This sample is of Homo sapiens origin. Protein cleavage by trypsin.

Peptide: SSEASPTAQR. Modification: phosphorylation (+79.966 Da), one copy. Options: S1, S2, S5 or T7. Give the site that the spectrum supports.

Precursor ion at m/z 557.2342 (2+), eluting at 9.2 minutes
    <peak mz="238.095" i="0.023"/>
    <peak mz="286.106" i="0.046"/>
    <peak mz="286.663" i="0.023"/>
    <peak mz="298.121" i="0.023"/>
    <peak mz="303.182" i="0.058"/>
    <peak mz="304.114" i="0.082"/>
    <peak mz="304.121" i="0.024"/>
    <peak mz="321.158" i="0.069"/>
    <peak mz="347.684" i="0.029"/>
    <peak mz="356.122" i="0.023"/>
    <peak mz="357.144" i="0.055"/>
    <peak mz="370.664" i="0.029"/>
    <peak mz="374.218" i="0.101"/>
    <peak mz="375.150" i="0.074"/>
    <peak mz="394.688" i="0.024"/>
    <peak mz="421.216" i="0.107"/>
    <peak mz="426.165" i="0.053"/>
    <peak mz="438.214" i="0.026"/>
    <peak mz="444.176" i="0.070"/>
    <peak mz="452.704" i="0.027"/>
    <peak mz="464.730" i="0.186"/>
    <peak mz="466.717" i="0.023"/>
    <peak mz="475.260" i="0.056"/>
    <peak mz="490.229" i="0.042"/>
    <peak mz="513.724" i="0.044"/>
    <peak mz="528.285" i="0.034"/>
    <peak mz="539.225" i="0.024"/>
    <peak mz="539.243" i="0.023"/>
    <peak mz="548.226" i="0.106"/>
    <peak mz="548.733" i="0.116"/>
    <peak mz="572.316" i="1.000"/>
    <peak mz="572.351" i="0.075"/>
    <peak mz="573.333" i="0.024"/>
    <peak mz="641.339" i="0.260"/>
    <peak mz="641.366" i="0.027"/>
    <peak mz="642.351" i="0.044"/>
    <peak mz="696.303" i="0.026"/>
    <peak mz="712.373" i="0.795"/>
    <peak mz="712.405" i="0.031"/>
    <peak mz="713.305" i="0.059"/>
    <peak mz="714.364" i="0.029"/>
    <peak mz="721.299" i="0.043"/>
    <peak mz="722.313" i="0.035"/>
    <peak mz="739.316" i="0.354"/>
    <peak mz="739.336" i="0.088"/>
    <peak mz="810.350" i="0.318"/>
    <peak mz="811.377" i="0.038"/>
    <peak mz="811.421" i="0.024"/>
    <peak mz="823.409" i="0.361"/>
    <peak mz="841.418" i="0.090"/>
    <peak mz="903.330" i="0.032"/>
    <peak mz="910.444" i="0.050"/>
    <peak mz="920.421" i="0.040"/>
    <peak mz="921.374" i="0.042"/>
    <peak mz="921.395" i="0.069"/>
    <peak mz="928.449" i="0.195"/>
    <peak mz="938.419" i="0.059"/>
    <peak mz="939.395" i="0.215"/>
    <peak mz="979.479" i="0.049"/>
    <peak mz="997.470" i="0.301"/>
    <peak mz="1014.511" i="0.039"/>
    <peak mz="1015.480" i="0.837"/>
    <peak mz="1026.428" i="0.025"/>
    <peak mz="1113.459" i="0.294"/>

The peptide is SSEAS[+79.9663]PTAQR, with the modification on S5. Ion(s) y5^2 at 286.663, y4 at 475.260 and y5 at 572.316: match for S5, no match for T7. The assignment to S5 agrees with y6 at 739.316, y7 at 810.350 and y8 at 939.395, while the assignment to S2 does not. What is seen for y6 at 739.316, y7 at 810.350 and y8 at 939.395 fits S5 and does not fit S1.

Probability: 99%
Ions assigned: 286.106 (b3-H2O), 286.663 (y5^2), 303.182 (y2), 304.114 (b3), 357.144 (b4-H2O), 374.218 (y3), 375.150 (b4), 421.216 (y8-H3PO4^2), 444.176 (b5-H3PO4), 464.730 (y9-H3PO4^2), 475.260 (y4), 513.724 (y9^2), 548.226 (parent-H2O^2), 548.733 (parent-H2O^2 iso1), 572.316 (y5), 641.339 (y6-H3PO4), 712.373 (y7-H3PO4), 713.305 (b8-H3PO4), 721.299 (y6-H2O), 739.316 (y6), 810.350 (y7), 841.418 (y8-H3PO4), 921.374 (y8-H2O), 928.449 (y9-H3PO4), 939.395 (y8), 1026.428 (y9), 1113.459 (parent)